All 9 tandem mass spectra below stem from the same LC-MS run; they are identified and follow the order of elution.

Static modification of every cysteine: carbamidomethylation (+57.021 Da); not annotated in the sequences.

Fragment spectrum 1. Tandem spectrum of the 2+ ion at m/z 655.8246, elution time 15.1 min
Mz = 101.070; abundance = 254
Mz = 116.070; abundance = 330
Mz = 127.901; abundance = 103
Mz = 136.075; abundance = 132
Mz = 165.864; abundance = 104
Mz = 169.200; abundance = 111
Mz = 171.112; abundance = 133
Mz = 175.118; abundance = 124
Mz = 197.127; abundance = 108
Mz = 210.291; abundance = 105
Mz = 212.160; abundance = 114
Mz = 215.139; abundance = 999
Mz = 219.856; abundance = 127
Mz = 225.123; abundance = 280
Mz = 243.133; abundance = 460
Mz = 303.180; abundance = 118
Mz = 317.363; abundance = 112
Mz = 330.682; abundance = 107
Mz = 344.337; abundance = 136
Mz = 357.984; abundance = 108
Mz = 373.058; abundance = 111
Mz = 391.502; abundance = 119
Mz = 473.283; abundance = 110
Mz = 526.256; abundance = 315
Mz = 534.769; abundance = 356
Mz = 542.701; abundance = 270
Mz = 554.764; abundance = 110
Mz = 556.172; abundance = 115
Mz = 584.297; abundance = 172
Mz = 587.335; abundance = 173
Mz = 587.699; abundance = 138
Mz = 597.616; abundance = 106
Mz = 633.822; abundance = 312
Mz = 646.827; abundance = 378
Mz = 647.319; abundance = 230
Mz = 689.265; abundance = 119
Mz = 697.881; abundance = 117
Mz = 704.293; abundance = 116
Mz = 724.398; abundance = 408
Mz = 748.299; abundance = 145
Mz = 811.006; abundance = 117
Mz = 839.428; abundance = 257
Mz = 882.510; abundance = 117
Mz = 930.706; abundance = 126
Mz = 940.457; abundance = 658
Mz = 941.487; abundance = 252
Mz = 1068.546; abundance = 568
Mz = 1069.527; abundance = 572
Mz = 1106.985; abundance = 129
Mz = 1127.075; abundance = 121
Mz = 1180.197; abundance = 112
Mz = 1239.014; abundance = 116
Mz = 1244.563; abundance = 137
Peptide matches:
* [+42.0106]-TVQTDHNAVQR [0.99]
Calculated mass: 1309.6375 Da
Matched intensity: 50%
Species: Homo sapiens
Interpreted peaks: 175.118 y1; 303.180 y2; 473.283 y4; 587.335 y5; 724.398 y6; 839.428 y7; 940.457 y8; 534.769 y9²⁺; 584.297 y10²⁺; 243.133 b2; 526.256 y9-NH3²⁺; 225.123 b2-H2O; 116.070 a1; 215.139 a2; 646.827 parent-H2O²⁺; 647.319 parent-NH3²⁺; 101.070 Q immonium

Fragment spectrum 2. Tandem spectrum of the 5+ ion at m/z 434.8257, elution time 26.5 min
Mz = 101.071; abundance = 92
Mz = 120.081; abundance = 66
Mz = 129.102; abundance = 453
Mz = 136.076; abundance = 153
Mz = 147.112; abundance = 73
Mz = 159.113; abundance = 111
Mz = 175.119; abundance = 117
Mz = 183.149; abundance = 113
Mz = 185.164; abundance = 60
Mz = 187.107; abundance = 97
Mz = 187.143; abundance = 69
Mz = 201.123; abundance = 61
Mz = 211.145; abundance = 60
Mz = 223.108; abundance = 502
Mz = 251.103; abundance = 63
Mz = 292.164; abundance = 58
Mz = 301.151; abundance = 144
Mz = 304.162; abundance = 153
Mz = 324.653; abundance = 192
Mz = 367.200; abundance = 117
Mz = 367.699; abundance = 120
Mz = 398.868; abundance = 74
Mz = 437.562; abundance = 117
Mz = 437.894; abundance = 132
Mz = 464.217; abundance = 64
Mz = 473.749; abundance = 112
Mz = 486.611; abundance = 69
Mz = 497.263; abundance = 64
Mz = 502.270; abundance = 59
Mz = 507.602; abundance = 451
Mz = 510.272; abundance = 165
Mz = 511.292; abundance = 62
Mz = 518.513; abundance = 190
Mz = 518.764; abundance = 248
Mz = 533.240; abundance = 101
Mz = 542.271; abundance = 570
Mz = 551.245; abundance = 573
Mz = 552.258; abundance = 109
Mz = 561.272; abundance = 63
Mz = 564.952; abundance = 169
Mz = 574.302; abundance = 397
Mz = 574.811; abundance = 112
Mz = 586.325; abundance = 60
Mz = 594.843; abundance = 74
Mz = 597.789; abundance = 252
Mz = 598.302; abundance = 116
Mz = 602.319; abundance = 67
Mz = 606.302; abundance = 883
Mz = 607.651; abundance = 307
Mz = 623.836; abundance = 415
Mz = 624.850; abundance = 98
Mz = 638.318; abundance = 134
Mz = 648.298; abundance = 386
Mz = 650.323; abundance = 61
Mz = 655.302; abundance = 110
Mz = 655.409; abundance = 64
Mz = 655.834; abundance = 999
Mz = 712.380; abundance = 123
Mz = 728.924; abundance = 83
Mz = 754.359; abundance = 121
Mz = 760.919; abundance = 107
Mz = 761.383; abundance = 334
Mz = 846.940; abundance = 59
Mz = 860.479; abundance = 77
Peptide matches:
* VSYKGDPIVQHRPM[+15.9949]LEER [0.99]
Calculated mass: 2169.1001 Da
Matched intensity: 60%
Species: Homo sapiens
Interpreted peaks: 175.119 y1; 304.162 y2; 473.749 y7²⁺; 542.271 y8²⁺; 606.302 y9²⁺; 655.834 y10²⁺; 437.562 y10³⁺; 712.380 y11²⁺; 760.919 y12²⁺; 507.602 y12³⁺; 846.940 y14²⁺; 564.952 y14³⁺; 607.651 y15³⁺; 187.107 b2; 650.323 b6; 510.272 y8-CH4SO²⁺; 574.302 y9-CH4SO²⁺; 597.789 y9-NH3²⁺; 623.836 y10-CH4SO²⁺; 159.113 a2; 183.149 int. PI-CO; 211.145 int. PI; 223.108 int. SY-CO; 251.103 int. SY; 292.164 int. YK; 301.151 int. KGD; 464.217 int. YKGD; 101.071 Q immonium; 136.076 Y immonium; 437.894 y10³⁺+i

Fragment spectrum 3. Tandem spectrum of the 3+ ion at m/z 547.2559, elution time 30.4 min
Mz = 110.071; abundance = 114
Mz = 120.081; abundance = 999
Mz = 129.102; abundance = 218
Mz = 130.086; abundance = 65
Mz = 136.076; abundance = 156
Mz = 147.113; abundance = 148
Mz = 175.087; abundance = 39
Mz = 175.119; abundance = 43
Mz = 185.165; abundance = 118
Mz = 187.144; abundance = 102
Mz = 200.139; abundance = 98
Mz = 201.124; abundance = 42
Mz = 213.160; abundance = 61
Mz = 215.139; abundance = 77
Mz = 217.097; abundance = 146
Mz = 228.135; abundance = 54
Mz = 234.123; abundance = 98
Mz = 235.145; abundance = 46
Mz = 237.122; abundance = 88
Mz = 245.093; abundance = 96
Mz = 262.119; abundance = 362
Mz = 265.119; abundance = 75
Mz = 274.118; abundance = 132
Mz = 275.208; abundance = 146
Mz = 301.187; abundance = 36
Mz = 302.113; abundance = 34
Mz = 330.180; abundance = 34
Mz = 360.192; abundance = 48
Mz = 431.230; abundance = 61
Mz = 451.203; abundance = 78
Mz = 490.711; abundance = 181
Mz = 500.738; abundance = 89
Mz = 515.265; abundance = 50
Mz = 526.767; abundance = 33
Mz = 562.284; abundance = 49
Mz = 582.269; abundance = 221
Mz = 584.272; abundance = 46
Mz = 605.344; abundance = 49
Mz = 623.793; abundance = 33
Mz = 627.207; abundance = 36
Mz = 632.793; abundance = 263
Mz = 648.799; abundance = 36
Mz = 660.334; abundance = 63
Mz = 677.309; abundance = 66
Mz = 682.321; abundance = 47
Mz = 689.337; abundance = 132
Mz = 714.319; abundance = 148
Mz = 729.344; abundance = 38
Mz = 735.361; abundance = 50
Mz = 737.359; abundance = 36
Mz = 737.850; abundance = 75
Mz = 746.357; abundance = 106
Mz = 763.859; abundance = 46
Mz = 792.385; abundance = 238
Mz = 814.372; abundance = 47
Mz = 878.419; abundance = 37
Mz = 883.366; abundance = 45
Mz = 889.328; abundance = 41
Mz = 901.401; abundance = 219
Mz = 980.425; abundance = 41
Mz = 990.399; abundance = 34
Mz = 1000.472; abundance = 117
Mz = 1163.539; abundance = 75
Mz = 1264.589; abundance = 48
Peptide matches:
* FNLTYVSHDGDDKK via the M+1 peak [0.90]
Calculated mass: 1637.7686 Da
Matched intensity: 68%
Species: Homo sapiens
Interpreted peaks: 147.113 y1; 275.208 y2; 562.284 y5; 677.309 y6; 814.372 y7; 901.401 y8; 451.203 y8²⁺; 1000.472 y9; 500.738 y9²⁺; 1163.539 y10; 582.269 y10²⁺; 1264.589 y11; 632.793 y11²⁺; 689.337 y12²⁺; 746.357 y13²⁺; 262.119 b2; 129.102 y1-H2O; 130.086 y1-NH3; 623.793 y11-H2O²⁺; 737.359 y13-H2O²⁺; 737.850 y13-NH3²⁺; 245.093 b2-NH3; 234.123 a2; 187.144 int. LT-CO; 200.139 int. NL-CO; 215.139 int. LT; 228.135 int. NL; 237.122 int. TY-CO; 265.119 int. TY; 110.071 H immonium; 120.081 F immonium; 136.076 Y immonium

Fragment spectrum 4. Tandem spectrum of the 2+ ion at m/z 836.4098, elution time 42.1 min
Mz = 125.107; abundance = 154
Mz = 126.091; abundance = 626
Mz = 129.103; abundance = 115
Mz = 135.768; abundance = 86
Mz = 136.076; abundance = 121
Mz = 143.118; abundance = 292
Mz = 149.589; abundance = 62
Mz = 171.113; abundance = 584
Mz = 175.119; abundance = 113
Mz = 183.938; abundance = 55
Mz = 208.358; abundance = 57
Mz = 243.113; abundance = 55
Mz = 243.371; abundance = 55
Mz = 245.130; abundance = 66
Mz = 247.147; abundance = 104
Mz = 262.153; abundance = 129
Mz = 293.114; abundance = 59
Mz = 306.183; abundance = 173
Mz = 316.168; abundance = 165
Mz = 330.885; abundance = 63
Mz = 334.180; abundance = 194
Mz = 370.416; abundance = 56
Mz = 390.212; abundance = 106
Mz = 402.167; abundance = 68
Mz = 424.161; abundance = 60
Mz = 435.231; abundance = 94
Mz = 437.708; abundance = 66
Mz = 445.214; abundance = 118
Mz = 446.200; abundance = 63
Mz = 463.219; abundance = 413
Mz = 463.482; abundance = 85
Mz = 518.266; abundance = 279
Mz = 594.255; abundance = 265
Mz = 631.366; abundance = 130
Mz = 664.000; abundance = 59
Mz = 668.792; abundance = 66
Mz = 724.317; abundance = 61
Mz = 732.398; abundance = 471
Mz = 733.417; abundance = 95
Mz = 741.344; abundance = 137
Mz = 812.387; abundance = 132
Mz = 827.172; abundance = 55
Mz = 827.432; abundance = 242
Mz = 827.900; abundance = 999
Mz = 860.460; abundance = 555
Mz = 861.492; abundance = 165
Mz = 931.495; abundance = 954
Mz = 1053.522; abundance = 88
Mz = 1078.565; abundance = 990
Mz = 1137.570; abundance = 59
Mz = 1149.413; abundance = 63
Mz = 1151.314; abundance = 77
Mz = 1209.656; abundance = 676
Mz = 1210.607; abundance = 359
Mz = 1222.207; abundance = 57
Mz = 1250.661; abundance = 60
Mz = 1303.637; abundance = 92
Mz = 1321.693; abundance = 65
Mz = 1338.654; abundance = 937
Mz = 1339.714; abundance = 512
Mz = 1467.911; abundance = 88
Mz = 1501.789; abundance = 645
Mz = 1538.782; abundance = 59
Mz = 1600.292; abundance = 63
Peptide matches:
* [+42.0106]-KYEMFAQTLQQSR [0.99]
Calculated mass: 1670.8086 Da
Matched intensity: 58%
Species: Homo sapiens
Interpreted peaks: 175.119 y1; 262.153 y2; 390.212 y3; 518.266 y4; 732.398 y6; 860.460 y7; 931.495 y8; 1078.565 y9; 1338.654 y11; 171.113 b1; 334.180 b2; 463.219 b3; 594.255 b4; 316.168 b2-H2O; 445.214 b3-H2O; 446.200 b3-NH3; 143.118 a1; 306.183 a2; 435.231 a3; 827.900 parent-NH3²⁺; 293.114 int. YE; 136.076 Y immonium

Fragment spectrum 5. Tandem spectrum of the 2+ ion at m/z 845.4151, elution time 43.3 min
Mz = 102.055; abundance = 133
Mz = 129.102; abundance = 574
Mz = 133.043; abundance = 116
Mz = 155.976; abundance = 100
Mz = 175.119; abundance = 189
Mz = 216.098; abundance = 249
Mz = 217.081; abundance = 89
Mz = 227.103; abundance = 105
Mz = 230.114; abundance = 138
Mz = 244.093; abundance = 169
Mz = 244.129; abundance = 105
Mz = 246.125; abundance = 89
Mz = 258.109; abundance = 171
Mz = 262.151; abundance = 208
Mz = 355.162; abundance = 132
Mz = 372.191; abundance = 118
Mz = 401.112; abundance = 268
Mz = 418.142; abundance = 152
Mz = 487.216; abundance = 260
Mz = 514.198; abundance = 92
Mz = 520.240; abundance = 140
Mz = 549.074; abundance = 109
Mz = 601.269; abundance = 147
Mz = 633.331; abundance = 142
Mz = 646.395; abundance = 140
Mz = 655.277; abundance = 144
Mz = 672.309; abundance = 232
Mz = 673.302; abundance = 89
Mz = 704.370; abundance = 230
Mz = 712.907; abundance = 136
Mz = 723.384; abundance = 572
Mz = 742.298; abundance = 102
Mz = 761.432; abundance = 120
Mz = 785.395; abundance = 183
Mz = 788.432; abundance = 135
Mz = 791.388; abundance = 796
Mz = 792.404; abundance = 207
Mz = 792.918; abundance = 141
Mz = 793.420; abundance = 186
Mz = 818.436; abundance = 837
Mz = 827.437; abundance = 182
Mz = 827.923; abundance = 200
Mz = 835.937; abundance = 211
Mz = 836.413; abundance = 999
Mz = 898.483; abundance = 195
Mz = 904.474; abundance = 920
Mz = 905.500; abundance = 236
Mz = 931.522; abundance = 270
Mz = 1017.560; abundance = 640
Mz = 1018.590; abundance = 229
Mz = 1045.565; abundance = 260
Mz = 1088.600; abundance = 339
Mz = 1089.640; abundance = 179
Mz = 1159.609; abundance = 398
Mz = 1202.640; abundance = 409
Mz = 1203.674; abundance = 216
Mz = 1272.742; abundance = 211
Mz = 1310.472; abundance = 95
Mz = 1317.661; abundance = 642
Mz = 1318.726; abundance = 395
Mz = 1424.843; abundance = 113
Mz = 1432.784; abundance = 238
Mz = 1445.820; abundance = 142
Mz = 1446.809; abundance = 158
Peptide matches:
* NEKDNALLSAIEESR via the M+1 peak [0.90]
Calculated mass: 1687.8377 Da
Matched intensity: 50%
Species: Homo sapiens
Interpreted peaks: 175.119 y1; 262.151 y2; 520.240 y4; 633.331 y5; 704.370 y6; 791.388 y7; 904.474 y8; 1017.560 y9; 1088.600 y10; 1202.640 y11; 1317.661 y12; 723.384 y13²⁺; 244.093 b2; 372.191 b3; 487.216 b4; 601.269 b5; 355.162 b3-NH3; 655.277 b6-NH3; 216.098 a2; 835.937 parent-H2O²⁺; 836.413 parent-NH3²⁺; 217.081 int. ES; 244.129 int. KD; 102.055 E immonium

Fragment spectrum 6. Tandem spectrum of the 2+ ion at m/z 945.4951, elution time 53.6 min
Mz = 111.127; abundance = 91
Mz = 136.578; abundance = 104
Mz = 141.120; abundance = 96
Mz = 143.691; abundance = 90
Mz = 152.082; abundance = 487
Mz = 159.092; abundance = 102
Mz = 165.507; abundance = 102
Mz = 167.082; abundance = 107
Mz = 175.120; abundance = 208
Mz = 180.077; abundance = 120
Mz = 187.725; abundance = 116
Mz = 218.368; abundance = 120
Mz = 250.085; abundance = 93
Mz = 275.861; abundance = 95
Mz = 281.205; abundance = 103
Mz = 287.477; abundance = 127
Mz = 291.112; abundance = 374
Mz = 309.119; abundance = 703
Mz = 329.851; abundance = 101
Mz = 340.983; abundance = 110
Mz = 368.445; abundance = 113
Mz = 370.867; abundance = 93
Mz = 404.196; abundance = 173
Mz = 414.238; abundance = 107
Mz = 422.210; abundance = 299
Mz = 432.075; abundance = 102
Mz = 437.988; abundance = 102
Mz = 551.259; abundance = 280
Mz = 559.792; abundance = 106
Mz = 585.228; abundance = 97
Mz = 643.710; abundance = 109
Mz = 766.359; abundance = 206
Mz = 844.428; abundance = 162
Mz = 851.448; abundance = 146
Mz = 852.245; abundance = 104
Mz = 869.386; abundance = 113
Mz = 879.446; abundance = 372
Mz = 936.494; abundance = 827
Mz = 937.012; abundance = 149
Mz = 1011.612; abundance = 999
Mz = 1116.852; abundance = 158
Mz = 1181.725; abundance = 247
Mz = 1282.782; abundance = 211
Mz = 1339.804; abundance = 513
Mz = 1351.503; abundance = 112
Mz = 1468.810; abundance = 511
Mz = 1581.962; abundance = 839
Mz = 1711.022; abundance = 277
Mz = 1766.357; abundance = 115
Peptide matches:
* [+42.0106]-HEIEGTGLPQAQLLWR [0.90]
Calculated mass: 1888.9795 Da
Matched intensity: 37%
Species: Homo sapiens
Interpreted peaks: 175.120 y1; 1468.810 y13; 180.077 b1; 309.119 b2; 422.210 b3; 551.259 b4; 291.112 b2-H2O; 404.196 b3-H2O; 152.082 a1; 936.494 parent-H2O²⁺; 159.092 W immonium

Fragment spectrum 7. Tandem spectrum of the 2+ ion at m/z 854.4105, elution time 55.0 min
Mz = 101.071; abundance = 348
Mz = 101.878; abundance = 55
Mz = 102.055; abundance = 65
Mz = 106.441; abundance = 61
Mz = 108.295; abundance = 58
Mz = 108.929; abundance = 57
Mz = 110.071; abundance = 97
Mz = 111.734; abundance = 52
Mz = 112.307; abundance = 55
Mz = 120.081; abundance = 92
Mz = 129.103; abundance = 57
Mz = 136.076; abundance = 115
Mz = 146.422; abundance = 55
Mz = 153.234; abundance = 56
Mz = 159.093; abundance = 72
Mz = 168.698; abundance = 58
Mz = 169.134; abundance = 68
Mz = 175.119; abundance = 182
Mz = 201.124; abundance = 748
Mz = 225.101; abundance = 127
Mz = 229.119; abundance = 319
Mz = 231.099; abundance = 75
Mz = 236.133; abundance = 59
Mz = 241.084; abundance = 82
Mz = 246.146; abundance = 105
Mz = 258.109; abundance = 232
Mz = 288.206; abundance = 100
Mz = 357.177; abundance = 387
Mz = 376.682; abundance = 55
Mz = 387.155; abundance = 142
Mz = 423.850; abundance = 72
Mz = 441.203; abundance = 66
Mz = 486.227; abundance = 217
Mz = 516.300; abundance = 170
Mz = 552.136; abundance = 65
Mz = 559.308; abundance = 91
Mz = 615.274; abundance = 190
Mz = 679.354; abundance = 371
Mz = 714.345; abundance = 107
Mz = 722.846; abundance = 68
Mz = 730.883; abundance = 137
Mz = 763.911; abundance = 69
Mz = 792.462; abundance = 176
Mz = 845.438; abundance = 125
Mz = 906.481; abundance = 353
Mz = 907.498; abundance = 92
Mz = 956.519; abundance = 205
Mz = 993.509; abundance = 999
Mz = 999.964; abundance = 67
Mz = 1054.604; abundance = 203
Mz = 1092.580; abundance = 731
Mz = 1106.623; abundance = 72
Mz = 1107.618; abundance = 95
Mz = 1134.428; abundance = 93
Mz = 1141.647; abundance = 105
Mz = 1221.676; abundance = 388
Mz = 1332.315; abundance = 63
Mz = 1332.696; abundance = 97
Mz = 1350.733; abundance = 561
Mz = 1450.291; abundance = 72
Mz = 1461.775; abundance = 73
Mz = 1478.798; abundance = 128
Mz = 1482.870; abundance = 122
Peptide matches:
* DLQEEVSNLYNNIR via the M+1 peak [0.90]
Calculated mass: 1705.8271 Da
Matched intensity: 51%
Species: Homo sapiens
Interpreted peaks: 175.119 y1; 288.206 y2; 679.354 y5; 906.481 y7; 993.509 y8; 1092.580 y9; 229.119 b2; 357.177 b3; 486.227 b4; 201.124 a2; 258.109 int. QE; 387.155 int. QEE; 101.071 Q immonium; 102.055 E immonium; 136.076 Y immonium

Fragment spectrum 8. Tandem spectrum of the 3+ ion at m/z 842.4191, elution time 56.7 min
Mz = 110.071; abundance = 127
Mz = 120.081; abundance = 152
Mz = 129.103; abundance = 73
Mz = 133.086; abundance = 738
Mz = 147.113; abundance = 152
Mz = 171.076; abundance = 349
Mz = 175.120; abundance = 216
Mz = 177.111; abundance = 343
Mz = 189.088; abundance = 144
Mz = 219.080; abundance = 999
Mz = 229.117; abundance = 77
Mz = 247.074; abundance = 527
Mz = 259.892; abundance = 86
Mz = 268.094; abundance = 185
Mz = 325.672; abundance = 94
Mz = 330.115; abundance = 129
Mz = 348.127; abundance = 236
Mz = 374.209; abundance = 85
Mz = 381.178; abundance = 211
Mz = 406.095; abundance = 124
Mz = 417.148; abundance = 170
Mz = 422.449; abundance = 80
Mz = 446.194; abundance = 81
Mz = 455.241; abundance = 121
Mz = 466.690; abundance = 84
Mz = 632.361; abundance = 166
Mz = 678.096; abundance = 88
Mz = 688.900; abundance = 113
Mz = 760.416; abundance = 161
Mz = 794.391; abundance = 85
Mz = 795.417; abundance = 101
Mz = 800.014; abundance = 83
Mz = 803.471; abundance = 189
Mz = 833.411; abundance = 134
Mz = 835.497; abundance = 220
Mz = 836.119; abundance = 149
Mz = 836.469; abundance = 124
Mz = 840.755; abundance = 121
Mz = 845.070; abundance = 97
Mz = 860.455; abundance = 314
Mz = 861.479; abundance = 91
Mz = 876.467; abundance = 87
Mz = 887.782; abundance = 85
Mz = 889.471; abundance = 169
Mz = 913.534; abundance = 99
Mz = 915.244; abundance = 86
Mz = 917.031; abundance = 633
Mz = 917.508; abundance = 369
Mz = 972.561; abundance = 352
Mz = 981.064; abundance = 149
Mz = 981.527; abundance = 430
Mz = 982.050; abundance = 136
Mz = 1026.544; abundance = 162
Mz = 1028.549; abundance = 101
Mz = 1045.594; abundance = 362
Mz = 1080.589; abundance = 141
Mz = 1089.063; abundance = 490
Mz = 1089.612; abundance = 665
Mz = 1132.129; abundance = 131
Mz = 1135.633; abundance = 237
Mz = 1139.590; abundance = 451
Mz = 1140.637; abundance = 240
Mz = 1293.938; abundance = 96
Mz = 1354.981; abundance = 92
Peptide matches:
* DMTSEQLDDILKYHTEIVFAR via the M+1 peak [0.90]
Calculated mass: 2523.2315 Da
Matched intensity: 29%
Species: Homo sapiens
Interpreted peaks: 175.120 y1; 688.900 y11²⁺; 860.455 y14²⁺; 1089.063 y18²⁺; 1139.590 y19²⁺; 247.074 b2; 348.127 b3; 330.115 b3-H2O; 417.148 b4-H2O; 219.080 a2; 110.071 H immonium; 120.081 F immonium

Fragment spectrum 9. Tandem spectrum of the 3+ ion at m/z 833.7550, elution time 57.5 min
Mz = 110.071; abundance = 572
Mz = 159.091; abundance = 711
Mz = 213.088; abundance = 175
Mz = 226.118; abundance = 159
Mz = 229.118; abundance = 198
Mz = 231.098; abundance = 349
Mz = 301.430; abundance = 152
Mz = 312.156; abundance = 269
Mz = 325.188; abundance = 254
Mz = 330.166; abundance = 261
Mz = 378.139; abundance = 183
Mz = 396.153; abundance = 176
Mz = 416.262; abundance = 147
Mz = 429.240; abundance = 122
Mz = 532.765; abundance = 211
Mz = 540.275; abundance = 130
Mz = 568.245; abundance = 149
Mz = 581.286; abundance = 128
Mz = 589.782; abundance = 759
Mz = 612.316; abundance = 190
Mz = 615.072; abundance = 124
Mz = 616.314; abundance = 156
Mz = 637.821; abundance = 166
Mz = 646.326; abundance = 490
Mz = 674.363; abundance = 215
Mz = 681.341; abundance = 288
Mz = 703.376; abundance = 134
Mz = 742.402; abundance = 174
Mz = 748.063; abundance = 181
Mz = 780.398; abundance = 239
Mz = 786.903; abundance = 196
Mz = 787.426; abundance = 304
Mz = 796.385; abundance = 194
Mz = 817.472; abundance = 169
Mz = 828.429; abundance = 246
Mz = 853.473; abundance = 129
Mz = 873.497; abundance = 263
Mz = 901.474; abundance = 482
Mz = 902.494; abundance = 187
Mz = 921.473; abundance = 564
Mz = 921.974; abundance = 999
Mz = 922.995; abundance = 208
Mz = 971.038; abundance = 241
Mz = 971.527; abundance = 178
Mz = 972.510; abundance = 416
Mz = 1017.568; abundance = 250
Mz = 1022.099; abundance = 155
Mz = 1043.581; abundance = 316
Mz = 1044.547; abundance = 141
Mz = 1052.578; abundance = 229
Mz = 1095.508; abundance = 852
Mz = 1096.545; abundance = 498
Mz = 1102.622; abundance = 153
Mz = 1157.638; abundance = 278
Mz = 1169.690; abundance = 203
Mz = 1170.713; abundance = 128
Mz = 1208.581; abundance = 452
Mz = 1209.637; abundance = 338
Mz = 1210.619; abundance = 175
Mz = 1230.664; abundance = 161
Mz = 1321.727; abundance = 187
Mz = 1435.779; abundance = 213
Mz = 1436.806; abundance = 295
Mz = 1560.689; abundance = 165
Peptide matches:
* [+42.0106]-ESHATLVFHNLLGEIDQQYSR [0.90]
Calculated mass: 2498.2190 Da
Matched intensity: 29%
Species: Homo sapiens
Interpreted peaks: 681.341 y5; 1095.508 y9; 1208.581 y10; 786.903 y13²⁺; 396.153 b3; 568.245 b5; 780.398 b7; 532.765 b9²⁺; 589.782 b10²⁺; 646.326 b11²⁺; 378.139 b3-H2O; 637.821 b11-NH3²⁺; 231.098 a2; 110.071 H immonium

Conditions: Sample species: Homo sapiens. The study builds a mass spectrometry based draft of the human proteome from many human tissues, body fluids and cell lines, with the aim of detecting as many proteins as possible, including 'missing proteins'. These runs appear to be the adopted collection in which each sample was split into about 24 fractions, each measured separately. Proteins were digested with trypsin. Fragmentation was done with HCD.